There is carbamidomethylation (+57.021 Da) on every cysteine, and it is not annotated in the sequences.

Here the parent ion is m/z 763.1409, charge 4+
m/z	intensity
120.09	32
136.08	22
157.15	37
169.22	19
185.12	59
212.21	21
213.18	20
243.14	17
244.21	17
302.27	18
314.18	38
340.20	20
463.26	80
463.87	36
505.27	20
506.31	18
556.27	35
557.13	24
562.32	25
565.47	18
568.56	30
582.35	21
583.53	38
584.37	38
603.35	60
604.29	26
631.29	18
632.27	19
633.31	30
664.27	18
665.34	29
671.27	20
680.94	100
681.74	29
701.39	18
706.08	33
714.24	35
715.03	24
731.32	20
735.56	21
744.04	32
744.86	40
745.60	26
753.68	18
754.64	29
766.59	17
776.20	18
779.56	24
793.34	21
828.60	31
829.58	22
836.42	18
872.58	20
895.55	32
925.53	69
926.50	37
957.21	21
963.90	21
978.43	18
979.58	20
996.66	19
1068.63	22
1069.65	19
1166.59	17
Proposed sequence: ALELEPLELEGSLAGS(+79.97)PPGLAPPQPPPHR (0.98)
Modified residues: phosphorylation on S16 | Calculated monoisotopic mass: 3048.5322 Da | Source protein: Proline-rich protein 7 (PRR7, Q8TB68) | Taxon: Homo sapiens | Neutral mass: 3048.534 Da | Stretches of unproven order: A1-L2, L4-E5, P6-L7, L9-E10, G11-S16, G19-L20, P26-R29
Annotation:
a2 or y1-H2O: 157.15
b2: 185.12
y5(2+): 302.27
b3: 314.18
y8(2+): 463.26
y4: 506.31
b5: 556.27
y5: 603.35
y5 13C: 604.29
y13(2+): 680.94
y6: 731.32
y15-H3PO4(2+): 744.04
b7: 766.59
y16-H3PO4(2+): 779.56
y16(2+) or y7: 828.60
b16-H2O(2+) or y17-H3PO4(2+): 836.42
b8: 895.55
y8: 925.53
y8 13C: 926.50
y19(2+): 957.21
y9: 996.66
y11: 1166.59

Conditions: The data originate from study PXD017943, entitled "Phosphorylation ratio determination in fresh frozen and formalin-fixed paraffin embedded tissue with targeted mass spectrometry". Origin (species): Homo sapiens. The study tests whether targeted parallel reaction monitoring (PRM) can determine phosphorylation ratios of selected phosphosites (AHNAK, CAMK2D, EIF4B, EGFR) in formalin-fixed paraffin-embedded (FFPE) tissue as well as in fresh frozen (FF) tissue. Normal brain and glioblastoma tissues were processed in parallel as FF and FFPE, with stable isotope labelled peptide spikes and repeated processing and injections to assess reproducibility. Recorded for this sample: material: fresh frozen brain tissue; clinical group: normal brain. What were the spectra measured on? Orbitrap Fusion Lumos. The fragment scans are low resolution (about ±0.5 m/z).